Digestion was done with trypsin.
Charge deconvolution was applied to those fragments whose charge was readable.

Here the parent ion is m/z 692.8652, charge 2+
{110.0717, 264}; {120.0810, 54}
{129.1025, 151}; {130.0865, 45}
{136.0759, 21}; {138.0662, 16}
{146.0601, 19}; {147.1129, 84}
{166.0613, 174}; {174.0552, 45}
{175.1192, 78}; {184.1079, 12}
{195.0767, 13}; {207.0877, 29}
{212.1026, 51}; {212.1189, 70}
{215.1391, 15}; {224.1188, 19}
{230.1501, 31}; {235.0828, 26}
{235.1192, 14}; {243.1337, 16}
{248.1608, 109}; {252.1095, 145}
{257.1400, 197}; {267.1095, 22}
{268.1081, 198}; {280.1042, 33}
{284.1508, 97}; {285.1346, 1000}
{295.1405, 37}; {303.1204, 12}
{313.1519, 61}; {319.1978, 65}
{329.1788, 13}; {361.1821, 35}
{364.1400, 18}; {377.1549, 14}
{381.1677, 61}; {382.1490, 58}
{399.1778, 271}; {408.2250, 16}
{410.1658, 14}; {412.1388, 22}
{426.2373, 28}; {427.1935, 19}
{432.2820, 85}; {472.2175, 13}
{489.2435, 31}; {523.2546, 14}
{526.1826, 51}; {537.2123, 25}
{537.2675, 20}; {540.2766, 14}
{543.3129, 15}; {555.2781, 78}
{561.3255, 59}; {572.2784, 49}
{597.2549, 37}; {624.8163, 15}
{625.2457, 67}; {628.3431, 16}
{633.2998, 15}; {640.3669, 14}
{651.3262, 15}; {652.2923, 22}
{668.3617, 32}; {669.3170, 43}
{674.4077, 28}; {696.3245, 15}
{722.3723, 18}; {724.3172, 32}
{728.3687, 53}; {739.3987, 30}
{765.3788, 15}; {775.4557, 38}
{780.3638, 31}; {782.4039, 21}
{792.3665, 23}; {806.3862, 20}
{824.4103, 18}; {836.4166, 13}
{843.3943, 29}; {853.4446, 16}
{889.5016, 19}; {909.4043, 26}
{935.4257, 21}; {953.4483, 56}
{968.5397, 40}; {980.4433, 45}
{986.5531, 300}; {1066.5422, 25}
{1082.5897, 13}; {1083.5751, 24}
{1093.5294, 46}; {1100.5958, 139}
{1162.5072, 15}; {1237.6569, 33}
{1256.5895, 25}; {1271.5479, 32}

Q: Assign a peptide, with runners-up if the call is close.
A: FHNPNTLELATK (0.99)

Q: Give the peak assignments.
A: 147.1129 y_1, 248.1608 y_2, 319.1978 y_3, 432.2820 y_4, 561.3255 y_5, 674.4077 y_6, 775.4557 y_7, 889.5016 y_8, 986.5531 y_9, 1100.5958 y_10, 1237.6569 y_11, 285.1346 b_2, 399.1778 b_3, 824.4103 b_7, 953.4483 b_8, 1066.5422 b_9, 129.1025 y_1-H2O, 130.0865 y_1-NH3, 230.1501 y_2-H2O, 543.3129 y_5-H2O, 968.5397 y_9-H2O, 1082.5897 y_10-H2O, 1083.5751 y_10-NH3, 381.1677 b_3-H2O, 382.1490 b_3-NH3, 257.1400 a_2, 184.1079 int NP-CO, 212.1026 int NP, 215.1391 int TL, 243.1337 int LE, 252.1095 int HN, 295.1405 int PNT-H2O, 313.1519 int PNT, 426.2373 int PNTL, 427.1935 int NPNT, 555.2781 int PNTLE, 668.3617 int PNTLEL, 110.0717 imm H, 120.0810 imm F

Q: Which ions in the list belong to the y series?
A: y1, y2, y3, y4, y5, y6, y7, y8, y9, y10 and y11.

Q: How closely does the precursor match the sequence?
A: Computed m/z 692.8646, giving +0.9 ppm error.